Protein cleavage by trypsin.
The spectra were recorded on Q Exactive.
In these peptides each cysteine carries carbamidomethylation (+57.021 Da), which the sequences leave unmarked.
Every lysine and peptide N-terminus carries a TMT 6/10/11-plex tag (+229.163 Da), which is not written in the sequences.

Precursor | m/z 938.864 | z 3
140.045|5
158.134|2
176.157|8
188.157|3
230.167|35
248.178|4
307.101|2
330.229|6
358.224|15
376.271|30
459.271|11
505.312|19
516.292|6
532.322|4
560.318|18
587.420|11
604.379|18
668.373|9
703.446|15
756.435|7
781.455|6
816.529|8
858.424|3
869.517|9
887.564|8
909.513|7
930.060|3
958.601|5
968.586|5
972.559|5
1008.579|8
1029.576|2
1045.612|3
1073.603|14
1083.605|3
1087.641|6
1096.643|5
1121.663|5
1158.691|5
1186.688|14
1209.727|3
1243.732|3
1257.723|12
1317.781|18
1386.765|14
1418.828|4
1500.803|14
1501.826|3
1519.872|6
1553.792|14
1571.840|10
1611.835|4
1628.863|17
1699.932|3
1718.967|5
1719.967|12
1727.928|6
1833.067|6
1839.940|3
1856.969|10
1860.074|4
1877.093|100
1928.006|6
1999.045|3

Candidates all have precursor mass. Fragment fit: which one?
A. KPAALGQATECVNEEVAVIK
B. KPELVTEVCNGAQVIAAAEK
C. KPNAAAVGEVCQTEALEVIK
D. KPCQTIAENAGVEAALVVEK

The answer is D.

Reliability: almost certain
Fragment ions:
- 230.167: cleaved tag
- 376.271: y1
- 505.312: y2
- 587.420: b1
- 604.379: y3
- 703.446: y4
- 816.529: y5
- 887.564: y6
- 958.601: y7
- 972.559: b4
- 1045.612: a5
- 1073.603: b5
- 1087.641: y8
- 1158.691: a6
- 1186.688: b6
- 1243.732: y10
- 1257.723: b7
- 1386.765: b8
- 1500.803: b9
- 1571.840: b10
- 1611.835: b11-NH3
- 1628.863: b11
- 1699.932: a12
- 1727.928: b12
- 1839.940: b13-NH3
- 1856.969: b13
- 1928.006: b14
- 1999.045: b15